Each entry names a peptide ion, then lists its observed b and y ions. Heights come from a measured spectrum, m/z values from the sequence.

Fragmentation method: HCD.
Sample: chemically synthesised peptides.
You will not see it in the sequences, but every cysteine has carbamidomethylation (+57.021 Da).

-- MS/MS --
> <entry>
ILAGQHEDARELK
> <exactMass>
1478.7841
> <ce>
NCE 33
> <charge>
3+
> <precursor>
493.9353
m=997.506;h=1200 (y(8)),
m=864.421;h=600 (b(8)),
m=860.447;h=900 (y(7)),
m=731.405;h=900 (y(6)),
m=683.857;h=4199 (y(12)++),
m=627.315;h=9999 (y(11)++),
m=616.378;h=900 (y(5)),
m=610.805;h=600 (b(11)++),
m=591.797;h=1899 (y(10)++),
m=499.257;h=1999 (y(8)++),
m=308.692;h=500 (y(5)++),
m=260.197;h=600 (y(2)),
m=227.175;h=1100 (b(2)),
m=147.113;h=1200 (y(1))

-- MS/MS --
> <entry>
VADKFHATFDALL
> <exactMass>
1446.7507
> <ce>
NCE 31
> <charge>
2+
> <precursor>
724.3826
m=1277.652;h=1100 (y(11)),
m=1162.625;h=1300 (y(10)),
m=1034.531;h=9198 (y(9)),
m=887.462;h=9999 (y(8)),
m=674.848;h=2400 (y(12)++),
m=639.330;h=3100 (y(11)++),
m=602.293;h=500 (b(11)++),
m=581.816;h=3999 (y(10)++),
m=561.303;h=7402 (b(5)),
m=414.235;h=4399 (b(4)),
m=286.140;h=3401 (b(3)),
m=171.113;h=2900 (b(2))

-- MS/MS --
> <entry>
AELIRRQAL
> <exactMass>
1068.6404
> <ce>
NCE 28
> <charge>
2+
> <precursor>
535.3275
m=739.457;h=2273 (b(6)),
m=583.356;h=454 (b(5)),
m=499.809;h=454 (y(8)++),
m=487.299;h=909 (y(4)),
m=469.780;h=1590 (b(8)++),
m=435.288;h=9999 (y(7)++),
m=434.262;h=1136 (b(7)++),
m=378.746;h=682 (y(6)++),
m=370.232;h=1136 (b(6)++),
m=314.171;h=1817 (b(3)),
m=203.139;h=682 (y(2)),
m=201.087;h=2273 (b(2)),
m=132.102;h=682 (y(1))

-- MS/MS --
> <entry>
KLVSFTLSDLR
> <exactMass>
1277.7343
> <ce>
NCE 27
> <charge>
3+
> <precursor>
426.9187
m=789.487;h=300 (b(7)),
m=704.394;h=1000 (y(6)),
m=676.403;h=3000 (b(6)),
m=603.346;h=4299 (y(5)),
m=575.355;h=3200 (b(5)),
m=490.262;h=9999 (y(4)),
m=428.287;h=1200 (b(4)),
m=403.230;h=1899 (y(3)),
m=341.255;h=500 (b(3)),
m=338.705;h=200 (b(6)++),
m=302.177;h=400 (y(5)++),
m=288.203;h=8798 (y(2)),
m=245.635;h=400 (y(4)++),
m=242.186;h=200 (b(2)),
m=175.119;h=600 (y(1))

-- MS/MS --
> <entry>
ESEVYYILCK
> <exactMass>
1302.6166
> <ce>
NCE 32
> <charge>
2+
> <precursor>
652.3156
m=1174.581;h=300 (y(9)),
m=1087.549;h=900 (y(8)),
m=958.507;h=2300 (y(7)),
m=859.438;h=9101 (y(6)),
m=696.375;h=7201 (y(5)),
m=533.312;h=5097 (y(4)),
m=445.193;h=500 (b(4)),
m=430.223;h=300 (y(6)++),
m=420.228;h=8598 (y(3)),
m=346.124;h=3300 (b(3)),
m=307.143;h=9999 (y(2)),
m=217.082;h=2199 (b(2)),
m=147.113;h=1300 (y(1))

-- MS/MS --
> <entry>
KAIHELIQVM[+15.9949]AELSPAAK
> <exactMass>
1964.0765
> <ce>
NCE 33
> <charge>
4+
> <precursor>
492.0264
m=1032.620;h=300 (b(9)),
m=933.552;h=1500 (b(8)),
m=805.493;h=1800 (b(7)),
m=790.429;h=300 (b(14)++),
m=786.436;h=3100 (y(8)),
m=715.398;h=1800 (y(7)),
m=692.409;h=1100 (b(6)),
m=690.371;h=600 (b(12)++),
m=637.345;h=300 (y(12)++),
m=625.850;h=500 (b(11)++),
m=590.331;h=1800 (b(10)++),
m=586.356;h=5200 (y(6)),
m=583.319;h=200 (b(16)+++),
m=579.325;h=800 (b(5)),
m=516.814;h=5097 (b(9)++),
m=473.272;h=3601 (y(5)),
m=467.279;h=9999 (b(8)++),
m=450.282;h=700 (b(4)),
m=403.250;h=1999 (b(7)++),
m=393.890;h=400 (b(10)+++),
m=386.240;h=6098 (y(4)),
m=346.708;h=800 (b(6)++),
m=313.223;h=200 (b(3)),
m=311.855;h=500 (b(8)+++),
m=290.166;h=200 (b(5)++),
m=289.187;h=600 (y(3)),
m=237.140;h=200 (y(5)++),
m=218.150;h=1700 (y(2)),
m=200.139;h=800 (b(2)),
m=193.624;h=700 (y(4)++),
m=147.113;h=2800 (y(1)),
m=145.097;h=200 (y(3)++)

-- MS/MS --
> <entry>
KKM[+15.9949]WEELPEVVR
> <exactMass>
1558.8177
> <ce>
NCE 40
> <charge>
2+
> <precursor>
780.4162
m=1156.600;h=5969 (y(9)),
m=970.520;h=5375 (y(8)),
m=841.478;h=5225 (y(7)),
m=716.369;h=597 (y(11)++),
m=712.435;h=4777 (y(6)),
m=599.351;h=7313 (y(5)),
m=404.233;h=448 (b(3)),
m=373.256;h=3134 (y(3)),
m=274.187;h=1492 (y(2)),
m=257.197;h=1940 (b(2)),
m=175.119;h=9999 (y(1))

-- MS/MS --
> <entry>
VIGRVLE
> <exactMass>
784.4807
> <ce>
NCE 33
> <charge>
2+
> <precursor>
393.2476
m=686.420;h=4399 (y(6)),
m=638.435;h=100 (b(6)),
m=573.336;h=9999 (y(5)),
m=525.351;h=200 (b(5)),
m=516.314;h=100 (y(4)),
m=426.282;h=1000 (b(4)),
m=261.145;h=300 (y(2)),
m=213.160;h=400 (b(2)),
m=148.060;h=400 (y(1))

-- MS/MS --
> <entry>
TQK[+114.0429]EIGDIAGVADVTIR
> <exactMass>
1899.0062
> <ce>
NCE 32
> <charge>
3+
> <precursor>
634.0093
m=1129.621;h=200 (y(11)),
m=1127.569;h=1300 (b(10)),
m=1070.548;h=300 (b(9)),
m=999.511;h=600 (b(8)),
m=901.510;h=4499 (y(9)),
m=886.427;h=3501 (b(7)),
m=835.957;h=200 (y(15)++),
m=830.473;h=9999 (y(8)),
m=773.452;h=1800 (y(7)),
m=771.400;h=500 (b(6)),
m=714.378;h=900 (b(5)),
m=674.383;h=9198 (y(6)),
m=603.346;h=3999 (y(5)),
m=601.294;h=700 (b(4)),
m=564.288;h=200 (b(10)++),
m=500.259;h=400 (b(8)++),
m=488.319;h=3100 (y(4)),
m=472.251;h=600 (b(3)),
m=443.717;h=700 (b(7)++),
m=389.251;h=1100 (y(3)),
m=357.693;h=100 (b(5)++),
m=288.203;h=400 (y(2)),
m=230.114;h=1100 (b(2)),
m=175.119;h=900 (y(1))

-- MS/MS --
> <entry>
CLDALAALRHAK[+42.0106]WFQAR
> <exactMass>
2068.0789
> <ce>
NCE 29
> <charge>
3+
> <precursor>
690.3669
m=1085.564;h=200 (y(8)),
m=955.031;h=800 (y(16)++),
m=948.505;h=200 (y(7)),
m=898.489;h=9999 (y(15)++),
m=877.468;h=500 (y(6)),
m=840.976;h=3300 (y(14)++),
m=805.457;h=3200 (y(13)++),
m=748.915;h=4799 (y(12)++),
m=713.397;h=1800 (y(11)++),
m=707.362;h=200 (y(5)),
m=681.869;h=300 (b(12)++),
m=677.878;h=800 (y(10)++),
m=573.270;h=200 (b(5)),
m=460.186;h=900 (b(4)),
m=389.149;h=1899 (b(3)),
m=274.122;h=1500 (b(2)),
m=175.119;h=200 (y(1))

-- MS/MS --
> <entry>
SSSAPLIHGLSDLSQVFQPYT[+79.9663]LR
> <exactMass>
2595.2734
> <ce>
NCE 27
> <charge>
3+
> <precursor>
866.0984
m=1592.828;h=600 (b(16)),
m=1493.759;h=700 (b(15)),
m=1365.701;h=1000 (b(14)),
m=1318.619;h=800 (y(10)),
m=1278.669;h=1800 (b(13)),
m=1165.585;h=700 (b(12)),
m=1132.577;h=1300 (y(19)++),
m=1103.529;h=1700 (y(8)),
m=1004.460;h=7699 (y(7)),
m=963.526;h=900 (b(10)),
m=934.481;h=1000 (b(18)++),
m=870.452;h=900 (b(17)++),
m=796.918;h=3100 (b(16)++),
m=793.420;h=600 (b(8)),
m=747.383;h=3200 (b(15)++),
m=729.333;h=9999 (y(5)),
m=683.354;h=800 (b(14)++),
m=639.838;h=800 (b(13)++),
m=616.297;h=400 (y(9)++),
m=365.170;h=500 (y(5)++),
m=333.140;h=500 (b(4)),
m=288.203;h=800 (y(2)),
m=175.119;h=900 (y(1))